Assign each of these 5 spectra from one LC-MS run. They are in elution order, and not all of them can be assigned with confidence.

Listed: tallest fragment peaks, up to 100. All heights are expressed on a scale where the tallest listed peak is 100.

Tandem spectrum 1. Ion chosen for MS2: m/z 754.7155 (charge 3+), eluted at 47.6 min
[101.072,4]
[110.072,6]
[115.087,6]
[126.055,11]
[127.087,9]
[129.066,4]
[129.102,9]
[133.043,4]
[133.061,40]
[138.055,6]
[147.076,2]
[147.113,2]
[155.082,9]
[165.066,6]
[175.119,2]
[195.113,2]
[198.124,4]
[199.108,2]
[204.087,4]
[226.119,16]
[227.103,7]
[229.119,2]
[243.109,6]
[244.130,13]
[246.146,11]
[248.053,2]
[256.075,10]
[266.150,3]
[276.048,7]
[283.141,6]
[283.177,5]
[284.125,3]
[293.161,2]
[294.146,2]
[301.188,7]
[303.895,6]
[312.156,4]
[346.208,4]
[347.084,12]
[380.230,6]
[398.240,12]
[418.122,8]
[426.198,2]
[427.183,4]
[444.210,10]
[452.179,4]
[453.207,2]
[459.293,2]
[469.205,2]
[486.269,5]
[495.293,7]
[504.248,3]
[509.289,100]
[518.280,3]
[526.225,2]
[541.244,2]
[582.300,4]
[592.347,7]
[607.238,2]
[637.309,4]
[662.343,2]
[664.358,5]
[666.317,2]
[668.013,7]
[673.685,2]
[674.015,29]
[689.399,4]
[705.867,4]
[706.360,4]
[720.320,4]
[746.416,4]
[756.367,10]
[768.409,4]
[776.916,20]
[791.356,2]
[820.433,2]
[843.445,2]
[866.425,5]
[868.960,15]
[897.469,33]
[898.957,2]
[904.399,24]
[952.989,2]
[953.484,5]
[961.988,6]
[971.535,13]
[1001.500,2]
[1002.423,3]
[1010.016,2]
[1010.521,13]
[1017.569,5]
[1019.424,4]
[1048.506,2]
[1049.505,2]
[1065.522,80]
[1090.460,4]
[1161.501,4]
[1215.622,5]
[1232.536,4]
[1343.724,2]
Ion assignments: y1 +K 147.113, y3 +PG 301.188, y4 +P 398.240, y5 +P 495.293, y6 +P 592.347, y7 +P 689.399, y8 +G 746.416, y10 +PQ 971.535, y10++ 486.269, y14++ 664.358, y16++ +PQ 776.916, y17++ +S 820.433, y18++ +P 868.960, y19++ +G 897.469, y20++ +Q(+0.98) 961.988, y21++ +P 1010.521, y21+++ 674.015, b2 +AG 129.066, b3 +N 243.109, b5 +PQ(+0.98) 469.205, b6 +G 526.225, y1-H2O 129.102, y3-H2O 283.177, y4-H2O 380.230, y16-NH3++ 768.409, y20-H2O++ 952.989, y20-NH3++ 953.484, b5-NH3 452.179, b23-H2O++ 1049.505, a2 101.072, int(PQG) 283.141, int(PQ(+0.98)G) 284.125, int(PQGGNK) 582.300
Best candidate: AGNPQ(+0.98)GPSPQGGNKPQGPPPPPGK [99%]

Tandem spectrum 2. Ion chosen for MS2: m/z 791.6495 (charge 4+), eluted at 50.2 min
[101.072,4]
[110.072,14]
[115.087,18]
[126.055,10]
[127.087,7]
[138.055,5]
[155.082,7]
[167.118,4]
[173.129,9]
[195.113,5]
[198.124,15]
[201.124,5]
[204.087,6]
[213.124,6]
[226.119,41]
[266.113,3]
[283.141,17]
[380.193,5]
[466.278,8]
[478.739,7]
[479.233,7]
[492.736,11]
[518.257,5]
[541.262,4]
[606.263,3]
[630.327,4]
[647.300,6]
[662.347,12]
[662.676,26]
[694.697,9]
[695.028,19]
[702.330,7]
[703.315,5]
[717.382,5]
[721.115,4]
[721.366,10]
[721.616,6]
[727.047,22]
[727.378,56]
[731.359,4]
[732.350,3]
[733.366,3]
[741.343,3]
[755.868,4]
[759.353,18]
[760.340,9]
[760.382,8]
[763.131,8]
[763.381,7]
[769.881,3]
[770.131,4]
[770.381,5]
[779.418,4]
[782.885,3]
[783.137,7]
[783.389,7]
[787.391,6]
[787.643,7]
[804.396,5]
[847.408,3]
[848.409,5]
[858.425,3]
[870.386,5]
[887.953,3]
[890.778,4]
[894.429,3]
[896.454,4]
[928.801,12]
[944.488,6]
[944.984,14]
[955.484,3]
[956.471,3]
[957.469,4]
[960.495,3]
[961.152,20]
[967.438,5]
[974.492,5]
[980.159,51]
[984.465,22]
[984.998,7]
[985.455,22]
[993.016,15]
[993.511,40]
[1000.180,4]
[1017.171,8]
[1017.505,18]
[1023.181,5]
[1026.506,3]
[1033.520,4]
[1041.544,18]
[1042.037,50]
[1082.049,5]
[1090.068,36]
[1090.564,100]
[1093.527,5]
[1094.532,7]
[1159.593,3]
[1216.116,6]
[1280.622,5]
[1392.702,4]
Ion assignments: y2 +PP 213.124, y4 +PR 466.278, y7 +GGH 717.382, y9 +QQ(+0.98) 974.492, y17++ 896.454, y18++ +P 944.984, y18+++ 630.327, y19++ +P 993.511, y19+++ 662.676, y20++ +P 1042.037, y20+++ 695.028, y21++ +P 1090.564, y21+++ 727.378, y24++ +GGH 1216.116, y27++ +PQQ 1392.702, y27+++ 928.801, y28+++ +P 961.152, y28++++ 721.115, y29+++ +G 980.159, b2 +PQ 226.119, b3 +G 283.141, b4 +P 380.193, b7 +PQQ 733.366, b9 +GG 847.408, b10 +H 984.465, b10++ 492.736, b11++ +P 541.262, b23++ 1159.593, y2-H2O 195.113, y9-NH3 957.469, y9-NH3++ 479.233, y17-NH3++ 887.953, y19-NH3++ 984.998, y20-NH3++ 1033.520, y21-NH3++ 1082.049, b3-NH3 266.113, b10-NH3 967.438, b16-H2O++ 770.381, a2 198.124, a10 956.471, p-NH3++++ 787.391, int(GP-CO) 127.087, int(GP) 155.082, int(PQQ(+0.98)GGH) 606.263, imm(Q) 101.072, imm(H) 110.072, y28++++ 13C 721.366, y28++++ 13C2 721.616, p-NH3++++ 13C 787.643
Best candidate: PQGPPQQGGHPPPPQGRPQGPPQQ(+0.98)GGHPRPP [40%]; else PQGPPQQGGHPPPPQGRPQGPPQ(+0.98)QGGHPRPP [25%]; else PQGPPQQGGHPPPPQ(+0.98)GRPQGPPQQGGHPRPP [15%]; else PQGPPQQGGHPPPPQGRPQ(+0.98)GPPQQGGHPRPP [15%]
The peaks do not settle the modification site.

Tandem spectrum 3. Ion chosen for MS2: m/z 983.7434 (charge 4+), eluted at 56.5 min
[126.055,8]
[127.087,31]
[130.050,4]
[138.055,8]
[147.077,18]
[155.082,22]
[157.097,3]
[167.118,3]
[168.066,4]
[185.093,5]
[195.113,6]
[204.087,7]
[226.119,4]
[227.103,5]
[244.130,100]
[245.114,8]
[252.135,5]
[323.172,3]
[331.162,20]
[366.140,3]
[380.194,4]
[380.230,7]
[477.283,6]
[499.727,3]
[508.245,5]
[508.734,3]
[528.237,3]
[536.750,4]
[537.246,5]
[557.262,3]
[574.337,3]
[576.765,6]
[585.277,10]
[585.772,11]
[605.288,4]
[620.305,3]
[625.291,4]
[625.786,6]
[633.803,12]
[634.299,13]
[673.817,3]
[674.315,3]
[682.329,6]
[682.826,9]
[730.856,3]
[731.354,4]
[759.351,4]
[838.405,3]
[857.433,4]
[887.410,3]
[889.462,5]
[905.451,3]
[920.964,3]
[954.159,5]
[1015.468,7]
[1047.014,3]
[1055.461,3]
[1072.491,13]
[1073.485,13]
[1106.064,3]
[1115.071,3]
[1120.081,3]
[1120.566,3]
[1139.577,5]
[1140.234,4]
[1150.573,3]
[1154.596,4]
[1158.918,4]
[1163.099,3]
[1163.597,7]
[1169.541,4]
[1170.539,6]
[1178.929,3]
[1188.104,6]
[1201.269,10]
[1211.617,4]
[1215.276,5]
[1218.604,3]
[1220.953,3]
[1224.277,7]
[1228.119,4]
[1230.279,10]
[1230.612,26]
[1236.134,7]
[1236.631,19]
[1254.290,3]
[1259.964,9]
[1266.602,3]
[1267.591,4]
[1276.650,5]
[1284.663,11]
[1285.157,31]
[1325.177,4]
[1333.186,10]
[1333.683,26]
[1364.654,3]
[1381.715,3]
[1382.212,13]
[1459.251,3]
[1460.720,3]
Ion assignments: y1 +Q 147.077, y2 +P 244.130, y3 +S 331.162, y8 838.405, y17++ 857.433, y21++ 1047.014, y23++ +GK 1139.577, y24++ +P 1188.104, y25++ +P 1236.631, y26++ +P 1285.157, y27++ +P 1333.683, y27+++ 889.462, y28++ +P 1382.212, y29+++ +P 954.159, y30++ +G 1459.251, y37++++ 920.964, y38+++ +P 1259.964, b2 +GP 155.082, b3 +P 252.135, b4 +Q 380.194, b5 +Q 508.245, b8 +GGH 759.351, b9 +Q 887.410, b10 +Q 1015.468, b11 +G 1072.491, b11++ 536.750, b12 +P 1169.541, b12++ 585.277, b13 +P 1266.602, b13++ 633.803, b14++ +P 682.329, b15 +P 1460.720, b15++ 730.856, b37+++ 1201.269, b38+++ +S 1230.279, y1-NH3 130.050, y2-H2O 226.119, y2-NH3 227.103, y25-NH3++ 1228.119, y26-NH3++ 1276.650, y27-NH3++ 1325.177, b10-NH3++ 499.727, b11-NH3 1055.461, b11-NH3++ 528.237, b12-NH3++ 576.765, b13-NH3++ 625.291, b14-NH3++ 673.817, a2 127.087, int(SP-CO) 157.097, int(PP-CO) 167.118, int(SP) 185.093, int(PP) 195.113, int(PPQ) 323.172, int(PPGK) 380.230, int(PPPGK) 477.283, int(PPPPGK) 574.337, b13++ 13C 634.299, b14-NH3++ 13C 674.315, b14++ 13C 682.826, b15++ 13C 731.354, b11 13C 1073.485, b12 13C 1170.539, b38+++ 13C 1230.612
Best candidate: GPPQQGGHQQGPPPPPPGKPQGPPPQGGRPQ(+0.98)GPPQGQSPQ [50%]; else GPPQQGGHQQGPPPPPPGKPQ(+0.98)GPPPQGGRPQGPPQGQSPQ [15%]; else GPPQQGGHQQGPPPPPPGKPQGPPPQGGRPQGPPQ(+0.98)GQSPQ [10%]; else GPPQQGGHQQGPPPPPPGKPQGPPPQGGRPQGPPQGQ(+0.98)SPQ [10%]
The peaks do not settle the modification site.

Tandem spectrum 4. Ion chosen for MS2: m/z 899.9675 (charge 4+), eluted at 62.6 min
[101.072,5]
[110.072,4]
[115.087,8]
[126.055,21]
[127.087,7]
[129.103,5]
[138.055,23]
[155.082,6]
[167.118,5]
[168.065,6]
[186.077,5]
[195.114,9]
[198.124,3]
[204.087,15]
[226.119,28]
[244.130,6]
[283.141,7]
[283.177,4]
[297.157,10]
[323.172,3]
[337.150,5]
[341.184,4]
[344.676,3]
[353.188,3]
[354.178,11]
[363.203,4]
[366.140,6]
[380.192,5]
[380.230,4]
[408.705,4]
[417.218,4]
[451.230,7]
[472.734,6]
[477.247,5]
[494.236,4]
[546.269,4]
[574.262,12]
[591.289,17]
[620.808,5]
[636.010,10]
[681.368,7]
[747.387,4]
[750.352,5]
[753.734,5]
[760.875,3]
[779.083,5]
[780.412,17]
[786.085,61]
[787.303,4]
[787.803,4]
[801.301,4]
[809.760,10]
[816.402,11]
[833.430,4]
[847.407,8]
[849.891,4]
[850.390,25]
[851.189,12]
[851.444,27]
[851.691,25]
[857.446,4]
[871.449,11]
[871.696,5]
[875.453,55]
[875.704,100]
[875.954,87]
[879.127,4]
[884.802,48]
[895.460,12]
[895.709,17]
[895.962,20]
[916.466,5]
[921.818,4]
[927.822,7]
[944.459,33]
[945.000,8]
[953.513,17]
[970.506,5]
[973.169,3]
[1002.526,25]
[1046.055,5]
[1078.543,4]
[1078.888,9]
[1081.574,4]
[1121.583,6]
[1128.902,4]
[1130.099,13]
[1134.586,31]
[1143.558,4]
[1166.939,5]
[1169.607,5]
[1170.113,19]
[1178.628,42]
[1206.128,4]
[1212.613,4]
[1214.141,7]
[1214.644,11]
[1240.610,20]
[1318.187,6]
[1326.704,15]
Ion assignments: y2 +PQ 244.130, y3 +P 341.184, y6 +PSR 681.368, y18++ 953.513, y18+++ 636.010, y20++ +GQ 1046.055, y21++ +A 1081.574, y22++ +P 1130.099, y22+++ 753.734, y23++ +P 1178.628, y23+++ 786.085, y24++ +A 1214.141, y24+++ 809.760, y26++ +PQ 1326.704, y26+++ 884.802, y29+++ +PQQ 1002.526, y34+++ 1134.586, y34++++ 851.189, y35+++ +P 1166.939, y35++++ 875.453, b2 +PP 195.114, b4 +PA 363.203, b6 +GG 477.247, b7 +N 591.289, b9 +PQ 816.402, b10 +Q 944.459, b13 +PQA 1240.610, y2-H2O 226.119, y3-H2O 323.172, y18-NH3++ 945.000, y22-NH3++ 1121.583, y23-NH3++ 1170.113, y26-NH3++ 1318.187, b7-NH3 574.262, a2 167.118, a10 916.466, a13 1212.613, p-NH3++++ 895.460, int(GP-CO) 127.087, int(GP) 155.082, int(GQP) 283.141, int(PQA) 297.157, int(PQQ) 354.178, int(PQGP) 380.192, int(PQQP) 451.230, int(PPAGGN) 494.236, imm(Q) 101.072, y34++++ 13C 851.444, y34++++ 13C2 851.691, y35++++ 13C 875.704, y35++++ 13C2 875.954, p-NH3++++ 13C 895.709, p-NH3++++ 13C2 895.962, y24++ 13C 1214.644
Best candidate: PPPAGGNPQQPQAPPAGQPQGPPRPPQGGRPSRPPQ selected as M+1 [90%]

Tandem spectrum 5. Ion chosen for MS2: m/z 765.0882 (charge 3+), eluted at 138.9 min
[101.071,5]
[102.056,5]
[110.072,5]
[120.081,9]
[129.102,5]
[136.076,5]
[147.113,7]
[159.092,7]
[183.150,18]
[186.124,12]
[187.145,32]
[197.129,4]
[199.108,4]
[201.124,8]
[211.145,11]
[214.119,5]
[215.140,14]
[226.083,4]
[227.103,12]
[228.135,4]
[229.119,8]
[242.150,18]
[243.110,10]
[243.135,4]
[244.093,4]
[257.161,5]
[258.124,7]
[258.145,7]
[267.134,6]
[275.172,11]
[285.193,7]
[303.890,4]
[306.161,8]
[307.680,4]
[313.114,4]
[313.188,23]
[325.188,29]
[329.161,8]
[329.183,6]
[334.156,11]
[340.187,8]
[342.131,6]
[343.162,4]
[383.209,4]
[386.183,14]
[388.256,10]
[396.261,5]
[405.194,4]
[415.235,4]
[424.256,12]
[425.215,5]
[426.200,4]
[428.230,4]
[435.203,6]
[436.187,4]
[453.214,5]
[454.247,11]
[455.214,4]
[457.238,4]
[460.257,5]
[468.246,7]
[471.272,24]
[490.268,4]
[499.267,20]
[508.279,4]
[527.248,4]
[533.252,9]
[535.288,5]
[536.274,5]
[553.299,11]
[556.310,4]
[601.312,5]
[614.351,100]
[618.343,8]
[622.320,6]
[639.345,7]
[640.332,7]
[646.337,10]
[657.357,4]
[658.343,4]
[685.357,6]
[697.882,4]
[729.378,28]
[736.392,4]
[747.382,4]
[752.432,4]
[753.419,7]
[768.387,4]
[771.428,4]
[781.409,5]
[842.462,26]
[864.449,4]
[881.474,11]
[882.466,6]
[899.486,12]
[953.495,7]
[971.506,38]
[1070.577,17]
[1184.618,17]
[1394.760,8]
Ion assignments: y1 +K 147.113, y2 +Q 275.172, y3 +I 388.256, y5 +PE 614.351, y5++ 307.680, y6 +D 729.378, y7 +I 842.462, y8 +E 971.506, y9 +V 1070.577, y10 +N 1184.618, y12 +PL 1394.760, y12++ 697.882, b2 +TI 215.140, b3 +N 329.183, b4 +Q 457.238, b6 +SL 657.357, y1-H2O 129.102, y2-H2O 257.161, y2-NH3 258.145, y8-H2O 953.495, b2-H2O 197.129, b5-NH3 527.248, b6-H2O 639.345, b6-NH3 640.332, b7-H2O 752.432, b7-NH3 753.419, b8-NH3 881.474, a2 187.145, int(PL-CO) 183.150, int(NV-CO) 186.124, int(PE-CO) 199.108, int(SL) 201.124, int(PL) 211.145, int(NV) 214.119, int(PE) 227.103, int(IN) 228.135, int(VE) 229.119, int(LQ) 242.150, int(NQ) 243.110, int(EI) 243.135, int(PLN) 325.188, int(PEI) 340.187, int(DPE) 342.131, int(NVE) 343.162, int(PLNV) 424.256, int(EIDP) 455.214, int(PEIQ) 468.246, int(PLNVE) 553.299, imm(Q) 101.071, imm(E) 102.056
Best candidate: TINQSLLQPLNVEIDPEIQK selected as M+1 [80%]; else TINQSLLQ(+0.98)PLNVEIDPEIQK [5%]
The extra dalton could be deamidation or an isotope peak.

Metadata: The biological material was derived from Homo sapiens. Saliva lysed in guanidine/TCEP/chloroacetamide, heated, sonicated, digested with LysC and trypsin, C18 Sep-Pak desalted; 2 h nano-LC on 50 cm C18 column, Q Exactive HF, positive mode, top12 DDA HCD. Sample details: material: stimulated saliva; extract: LysC and trypsin digest; method: nano-LC C18 reversed phase, Q Exactive HF, top12 DDA HCD. MS/MS fragmentation: HCD.